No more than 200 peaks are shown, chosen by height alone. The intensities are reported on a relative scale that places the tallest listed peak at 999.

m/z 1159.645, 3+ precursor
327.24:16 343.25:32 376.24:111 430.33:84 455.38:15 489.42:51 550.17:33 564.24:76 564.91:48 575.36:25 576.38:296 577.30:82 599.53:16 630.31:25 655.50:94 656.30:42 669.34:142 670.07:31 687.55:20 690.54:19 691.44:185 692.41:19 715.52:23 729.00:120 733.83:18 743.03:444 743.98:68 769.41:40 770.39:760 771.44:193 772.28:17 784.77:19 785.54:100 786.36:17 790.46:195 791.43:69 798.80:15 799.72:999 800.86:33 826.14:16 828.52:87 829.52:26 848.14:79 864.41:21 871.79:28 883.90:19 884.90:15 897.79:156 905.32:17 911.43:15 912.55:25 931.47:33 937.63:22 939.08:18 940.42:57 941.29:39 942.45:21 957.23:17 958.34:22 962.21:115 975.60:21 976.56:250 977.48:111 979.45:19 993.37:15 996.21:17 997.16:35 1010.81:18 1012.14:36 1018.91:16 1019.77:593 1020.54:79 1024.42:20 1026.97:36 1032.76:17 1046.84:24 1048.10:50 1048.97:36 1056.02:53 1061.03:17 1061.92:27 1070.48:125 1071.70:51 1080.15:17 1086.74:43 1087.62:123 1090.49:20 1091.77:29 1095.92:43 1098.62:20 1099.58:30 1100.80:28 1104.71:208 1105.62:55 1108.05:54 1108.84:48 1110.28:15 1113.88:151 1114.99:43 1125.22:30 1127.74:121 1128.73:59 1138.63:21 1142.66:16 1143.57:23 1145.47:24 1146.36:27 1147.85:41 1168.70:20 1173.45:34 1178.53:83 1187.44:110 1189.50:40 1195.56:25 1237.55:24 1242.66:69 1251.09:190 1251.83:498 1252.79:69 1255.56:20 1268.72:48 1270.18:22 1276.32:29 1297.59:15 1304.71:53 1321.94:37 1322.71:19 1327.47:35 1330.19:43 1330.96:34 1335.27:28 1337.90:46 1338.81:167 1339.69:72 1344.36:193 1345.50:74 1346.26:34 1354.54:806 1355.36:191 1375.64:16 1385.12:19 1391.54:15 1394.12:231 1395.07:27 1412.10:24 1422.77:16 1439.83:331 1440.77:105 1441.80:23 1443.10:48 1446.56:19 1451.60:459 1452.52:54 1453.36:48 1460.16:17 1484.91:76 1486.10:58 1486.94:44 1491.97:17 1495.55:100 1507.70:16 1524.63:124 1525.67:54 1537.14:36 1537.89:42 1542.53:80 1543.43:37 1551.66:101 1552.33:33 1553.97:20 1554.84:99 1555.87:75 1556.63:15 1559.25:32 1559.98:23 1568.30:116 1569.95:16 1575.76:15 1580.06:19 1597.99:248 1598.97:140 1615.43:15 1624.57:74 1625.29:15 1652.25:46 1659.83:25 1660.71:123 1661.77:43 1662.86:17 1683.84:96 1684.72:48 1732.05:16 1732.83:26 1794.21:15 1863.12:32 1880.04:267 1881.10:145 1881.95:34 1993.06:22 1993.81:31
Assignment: (tmt)-LSPQDK(tmt)PIFLPVEDTSFQWVDSLK(tmt) (confidence 0.99)
Chemical formula: C154[13C]12H257N32[15N]3O45
Calculated mass: 3475.9211 Da
Intensity explained: 65%
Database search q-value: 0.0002
Protein match: Fatty acid synthase (Fasn, P12785)
Residues: 1400-1423
Observed mass: 3475.913 Da
Order taken from the database: P3-Q4, P7-I8, P11-V12
Assigned peaks: 376.24 [y1+ +K(tmt)], 489.42 [y2+ +L], 576.38 [y3+ +S], 691.44 [y4+ +D], 790.46 [y5+ +V], 976.56 [y6+ +W], 1104.71 [y7+ +Q], 1338.81 [y9+ +SF], 1439.83 [y10+ +T], 1554.84 [y11+ +D], 1683.84 [y12+ +E], 1880.04 [y14+ +PV], 1993.06 [y15+ +L], 997.16 [y15++], 1354.54 [y19++], 1524.63 [y22++ +PQD], 1568.30 [y23++ +S], 343.25 [b1+ +(tmt)-L], 430.33 [b2+ +S], 655.50 [b4+ +PQ], 770.39 [b5+ +D], 1127.74 [b6+ +K(tmt)], 1337.90 [b8+ +PI], 669.34 [b8++], 1484.91 [b9+ +F], 743.03 [b9++], 1597.99 [b10+ +L], 799.72 [b10++], 897.79 [b12++ +PV], 962.21 [b13++ +E], 1019.77 [b14++ +D], 1113.88 [b16++ +TS], 1187.44 [b17++ +F], 1251.09 [b18++ +Q], 1344.36 [b19++ +W], 1394.12 [b20++ +V], 1451.60 [b21++ +D], 1551.66 [b23++ +SL], 1087.62 [y7-NH3+], 1542.53 [b23-H2O++], 1070.48 [y16++ or b15++], 577.30 [y3+ isotope], 692.41 [y4+ isotope], 771.44 [b5+ isotope], 791.43 [y5+ isotope], 977.48 [y6+ isotope], 1105.62 [y7+ isotope], 1128.73 [b6+ isotope], 1339.69 [y9+ isotope], 1440.77 [y10+ isotope], 1486.10 [b9+ isotope], 1555.87 [y11+ isotope], 1598.97 [b10+ isotope], 1684.72 [y12+ isotope], 1881.10 [y14+ isotope]

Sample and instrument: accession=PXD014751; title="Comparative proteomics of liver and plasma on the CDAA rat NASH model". Organism(s): Rattus norvegicus. Experimental condition: strain: Han Wistar (RjHan:WI); time: 12 weeks on diet; diet: CDAA and CSAA animals mixed in one TMT plex. Protease used: trypsin. Fragmentation was carried out by CID, with Orbitrap Fusion Lumos as the instrument. Low-resolution MS/MS; allow 0.5 m/z on fragment masses.